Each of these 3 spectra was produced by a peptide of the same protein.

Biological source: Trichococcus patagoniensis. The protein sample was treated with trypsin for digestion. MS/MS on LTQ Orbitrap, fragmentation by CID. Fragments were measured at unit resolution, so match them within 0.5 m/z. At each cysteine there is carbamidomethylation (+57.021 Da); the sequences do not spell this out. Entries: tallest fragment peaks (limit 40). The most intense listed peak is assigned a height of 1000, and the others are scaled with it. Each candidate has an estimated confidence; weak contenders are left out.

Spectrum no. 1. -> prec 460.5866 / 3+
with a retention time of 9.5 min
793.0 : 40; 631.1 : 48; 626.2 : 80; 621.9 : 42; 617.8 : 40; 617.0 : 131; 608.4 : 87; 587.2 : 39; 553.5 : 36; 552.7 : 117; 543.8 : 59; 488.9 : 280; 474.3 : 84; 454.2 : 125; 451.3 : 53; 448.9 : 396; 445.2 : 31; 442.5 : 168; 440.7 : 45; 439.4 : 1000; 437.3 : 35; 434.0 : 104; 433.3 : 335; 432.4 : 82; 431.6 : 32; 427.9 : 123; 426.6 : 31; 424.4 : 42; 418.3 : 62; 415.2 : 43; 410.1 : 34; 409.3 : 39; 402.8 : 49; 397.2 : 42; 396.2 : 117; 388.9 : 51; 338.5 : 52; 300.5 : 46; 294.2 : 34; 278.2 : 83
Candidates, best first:
  M[+15.9949]QKLM[+15.9949]EIQKAK [high]
Annotation: 488.9 [y_8++], 617.0 [y_10++], 454.2 [b_7++], 552.7 [y_9++], 474.3 [y_4+], 432.4 [y_7++], 294.2 [y_5++]

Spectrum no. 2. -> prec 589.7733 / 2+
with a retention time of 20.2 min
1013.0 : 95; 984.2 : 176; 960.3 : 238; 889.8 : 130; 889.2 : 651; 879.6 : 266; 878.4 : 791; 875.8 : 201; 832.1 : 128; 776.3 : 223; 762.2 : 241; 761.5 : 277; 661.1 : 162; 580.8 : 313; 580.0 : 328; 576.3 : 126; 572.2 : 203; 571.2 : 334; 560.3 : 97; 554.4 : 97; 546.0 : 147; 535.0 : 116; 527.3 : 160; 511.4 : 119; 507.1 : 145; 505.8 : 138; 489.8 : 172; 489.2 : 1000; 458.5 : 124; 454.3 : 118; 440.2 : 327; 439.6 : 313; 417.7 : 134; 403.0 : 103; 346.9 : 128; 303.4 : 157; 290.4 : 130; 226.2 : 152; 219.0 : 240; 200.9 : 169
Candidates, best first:
  M[+15.9949]AALDDEELR [high]
Annotation: 889.2 [y_7+], 762.2 [b_7+], 219.0 [b_2+], 960.3 [y_8+], 776.3 [y_6+], 200.9 [b_2-H2O+], 661.1 [y_5+], 546.0 [y_4+], 403.0 [b_4+]

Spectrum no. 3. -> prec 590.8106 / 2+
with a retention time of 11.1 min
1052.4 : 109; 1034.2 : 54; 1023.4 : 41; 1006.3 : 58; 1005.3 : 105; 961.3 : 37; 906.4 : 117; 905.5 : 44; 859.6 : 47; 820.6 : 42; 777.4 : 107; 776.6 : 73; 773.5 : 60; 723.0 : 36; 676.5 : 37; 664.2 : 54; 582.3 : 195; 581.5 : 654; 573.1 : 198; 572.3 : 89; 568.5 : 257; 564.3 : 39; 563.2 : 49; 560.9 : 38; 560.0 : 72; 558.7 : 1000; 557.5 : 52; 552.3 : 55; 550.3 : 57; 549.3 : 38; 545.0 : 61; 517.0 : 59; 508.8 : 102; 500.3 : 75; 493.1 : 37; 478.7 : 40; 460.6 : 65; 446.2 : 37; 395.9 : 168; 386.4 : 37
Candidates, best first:
  M[+15.9949]QKLM[+15.9949]EIQK [high]
Annotation: 581.5 [precursor-H2O++], 906.4 [b_7+], 777.4 [y_6+], 1034.2 [b_8+], 905.5 [y_7+]

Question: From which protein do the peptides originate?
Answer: Protein translocase subunit SecA (secA, A0A2T5IMH3).

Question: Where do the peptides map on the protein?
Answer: MAALDDEELR (33-42), MQKLMEIQK (824-832), MQKLMEIQKAK (824-834).

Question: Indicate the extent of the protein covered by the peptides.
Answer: They cover 2% of the protein, 21 of its 849 residues.